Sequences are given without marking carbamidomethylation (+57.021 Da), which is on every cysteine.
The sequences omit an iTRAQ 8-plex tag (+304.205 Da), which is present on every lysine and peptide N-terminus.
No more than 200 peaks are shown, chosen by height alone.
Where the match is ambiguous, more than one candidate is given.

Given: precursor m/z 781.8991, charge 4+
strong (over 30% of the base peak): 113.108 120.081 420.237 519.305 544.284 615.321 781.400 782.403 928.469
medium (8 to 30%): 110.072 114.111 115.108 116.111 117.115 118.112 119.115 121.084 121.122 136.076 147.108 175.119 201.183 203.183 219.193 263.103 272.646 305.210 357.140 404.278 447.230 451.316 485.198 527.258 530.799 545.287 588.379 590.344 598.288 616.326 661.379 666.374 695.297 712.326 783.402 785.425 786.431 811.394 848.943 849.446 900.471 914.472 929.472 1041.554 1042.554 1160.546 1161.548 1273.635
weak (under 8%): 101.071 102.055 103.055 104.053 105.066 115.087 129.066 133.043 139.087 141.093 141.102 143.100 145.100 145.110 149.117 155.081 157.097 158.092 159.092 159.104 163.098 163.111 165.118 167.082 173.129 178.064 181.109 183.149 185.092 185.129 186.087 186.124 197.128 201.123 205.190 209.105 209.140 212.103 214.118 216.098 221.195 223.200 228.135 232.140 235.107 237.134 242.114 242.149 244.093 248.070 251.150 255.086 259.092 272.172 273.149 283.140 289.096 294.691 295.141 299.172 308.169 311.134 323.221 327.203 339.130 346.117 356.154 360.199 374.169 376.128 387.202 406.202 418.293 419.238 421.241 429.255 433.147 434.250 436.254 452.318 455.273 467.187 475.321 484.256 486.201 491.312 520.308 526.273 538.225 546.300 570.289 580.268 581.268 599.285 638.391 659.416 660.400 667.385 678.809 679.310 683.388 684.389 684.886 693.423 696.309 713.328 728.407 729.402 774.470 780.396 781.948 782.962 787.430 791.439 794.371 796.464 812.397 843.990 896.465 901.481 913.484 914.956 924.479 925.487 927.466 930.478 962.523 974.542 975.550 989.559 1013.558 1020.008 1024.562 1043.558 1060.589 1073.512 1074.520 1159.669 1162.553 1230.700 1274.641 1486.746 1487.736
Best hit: DVFDFIPGSDQLNVISCQGLAPSQGR, probability 99%
Formula: C129[13C]7H214N37[15N]O44S
Theoretical neutral mass: 3123.5602 Da
Precursor error: +2.3 ppm
Bonds covered: 18 of 25
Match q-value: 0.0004
Species: Homo sapiens
Assigned peaks: 101.07 immonium Q, 113.11 reporter ion, 114.11 reporter ion, 115.11 reporter ion, 116.11 reporter ion, 117.12 reporter ion, 118.11 reporter ion, 119.12 reporter ion, 121.12 reporter ion, 133.04 immonium C(cam), 155.08 int PG, 157.10 int PS-CO, 158.09 y1-NH3, 167.08 int PS-H2O, 173.13 int IS-CO, 175.12 y1, 185.09 int PS, 185.13 int LA, 186.09 int QG, 186.12 int NV-CO, 201.12 int IS, 214.12 int NV, 216.10 int SQ, 228.14 int LN, 232.14 y2, 235.11 int FD-CO, 242.11 int PGS, 242.15 int QL, 244.09 int DQ, 248.07 int SC, 263.10 int FD, 272.65 y5++, 273.15 y5++ iso1, 289.10 int CQ, 299.17 int QGL, 305.21 tag ion, 327.20 int LNV, 346.12 int CQG, 357.14 int PGSD, 360.20 y3, 376.13 int SCQ, 420.24 b1, 421.24 b1 iso1, 433.15 int SCQG, 447.23 y4, 485.20 int PGSDQ, 486.20 int PGSDQ iso1, 491.31 a2, 519.31 b2, 520.31 b2 iso1, 526.27 y5-H2O, 527.26 y5-NH3, 544.28 y5, 545.29 y5 iso1, 598.29 y6-NH3, 615.32 y6, 616.33 y6 iso1, 666.37 b3, 728.41 y7, 785.43 y8, 786.43 y8 iso1, 787.43 y8 iso2, 896.47 y9-NH3, 900.47 a5, 901.48 a5 iso1, 913.48 y9, 928.47 b5, 929.47 b5 iso1, 930.48 b5 iso2, 1013.56 a6, 1041.55 b6, 1042.55 b6 iso1, 1043.56 b6 iso2, 1073.51 y10, 1074.52 y10 iso1, 1160.55 y11, 1161.55 y11 iso1, 1162.55 y11 iso2, 1273.64 y12, 1274.64 y12 iso1, 1486.75 y14

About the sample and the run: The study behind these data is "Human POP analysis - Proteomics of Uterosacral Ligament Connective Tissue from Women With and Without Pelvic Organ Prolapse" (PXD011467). Taxonomy: Homo sapiens. Recorded for this sample: material: uterosacral ligament connective tissue. Enzyme used for proteolysis: trypsin. Mass spectrometer: Q Exactive.